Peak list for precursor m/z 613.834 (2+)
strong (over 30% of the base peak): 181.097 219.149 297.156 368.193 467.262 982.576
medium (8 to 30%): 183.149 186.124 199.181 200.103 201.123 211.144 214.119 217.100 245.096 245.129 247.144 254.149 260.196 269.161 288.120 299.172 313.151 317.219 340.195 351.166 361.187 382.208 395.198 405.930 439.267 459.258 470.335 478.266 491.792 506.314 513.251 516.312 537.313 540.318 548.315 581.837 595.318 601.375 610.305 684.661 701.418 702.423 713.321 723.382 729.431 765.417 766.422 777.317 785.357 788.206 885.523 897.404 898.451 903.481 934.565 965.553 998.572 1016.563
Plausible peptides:
1. M(ox)PPGVQMPLIK (confidence 99%)
Calculated monoisotopic mass: 1225.6563 Da
Backbone bonds with an ion: 7 of 10
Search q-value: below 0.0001
Stretches of unproven order: G4-V5, P8-L9, I10-K11
Annotation: 260.196 (y2 +IK); 470.335 (y4 +PL); 601.375 (y5 +M); 729.431 (y6 +Q); 885.523 (y8 +GV); 982.576 (y9 +P); 491.792 (y9^2); 540.318 (y10^2 +P); 245.096 (b2 +M(ox)P); 965.553 (y9-NH3); 181.097 (b2-CH4SO); 903.481 (b9-CH4SO); 1016.563 (b10-CH4SO); 217.100 (a2); 581.837 (prec-CH4SO^2); 254.149 (int PGV); 382.208 (int PGVQ); 513.251 (int PGVQM); 610.305 (int PPGVQM)

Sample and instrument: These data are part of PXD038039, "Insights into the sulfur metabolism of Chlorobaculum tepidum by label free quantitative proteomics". Source species: Chlorobaculum tepidum TLS. Conditions of this sample: material: whole cell lysate; time: 40 hours post incubation. Digestion of the proteins employed trypsin. Fragmentation = HCD.